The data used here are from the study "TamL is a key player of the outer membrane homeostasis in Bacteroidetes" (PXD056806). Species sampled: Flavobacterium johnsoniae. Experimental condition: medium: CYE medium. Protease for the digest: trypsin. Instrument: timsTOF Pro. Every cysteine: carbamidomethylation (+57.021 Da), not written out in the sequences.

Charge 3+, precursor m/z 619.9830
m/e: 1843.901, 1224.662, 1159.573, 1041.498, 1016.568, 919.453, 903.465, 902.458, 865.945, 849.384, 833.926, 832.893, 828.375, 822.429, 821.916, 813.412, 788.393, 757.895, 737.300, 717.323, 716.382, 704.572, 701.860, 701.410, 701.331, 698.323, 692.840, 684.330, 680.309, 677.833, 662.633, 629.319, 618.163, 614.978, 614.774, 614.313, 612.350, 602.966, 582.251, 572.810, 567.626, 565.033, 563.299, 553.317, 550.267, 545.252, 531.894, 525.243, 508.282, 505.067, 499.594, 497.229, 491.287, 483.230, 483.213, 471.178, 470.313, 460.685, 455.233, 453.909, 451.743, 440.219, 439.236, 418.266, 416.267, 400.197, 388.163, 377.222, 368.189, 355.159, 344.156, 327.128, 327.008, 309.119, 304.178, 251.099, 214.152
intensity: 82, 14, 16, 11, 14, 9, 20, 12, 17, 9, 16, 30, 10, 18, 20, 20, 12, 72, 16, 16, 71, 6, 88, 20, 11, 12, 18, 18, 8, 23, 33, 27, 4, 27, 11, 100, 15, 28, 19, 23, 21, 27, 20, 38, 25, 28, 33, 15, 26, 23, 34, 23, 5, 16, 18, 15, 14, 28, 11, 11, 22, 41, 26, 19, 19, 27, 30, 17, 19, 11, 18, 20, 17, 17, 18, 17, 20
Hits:
- QSQLGSNQIWYHLGAR (confidence 0.99)
Modified residues: none | Mass error: -0.5 ppm | Intensity explained: 33% | Bond coverage: 8 of 15 | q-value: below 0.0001 | Measured neutral mass: 1856.927 Da | Residues whose order the peaks leave open: Q1-S2, L4-S6, N7-Q8, L13-R16
Peak labels: b3-NH3 (327.128), b3 (344.156), y4 (416.267), b4-H2O (439.236), b4-NH3 (440.219), y7²⁺ (451.743), b5-NH3 (497.229), y8²⁺ (508.282), y5 (553.317), p-NH3³⁺ (614.313), y10²⁺ (629.319), y12-NH3²⁺ (692.840), b7-NH3 (698.323), y6 (716.382), y13²⁺ (757.895), y14-NH3²⁺ (813.412), y14²⁺ (821.916), y7 (902.458)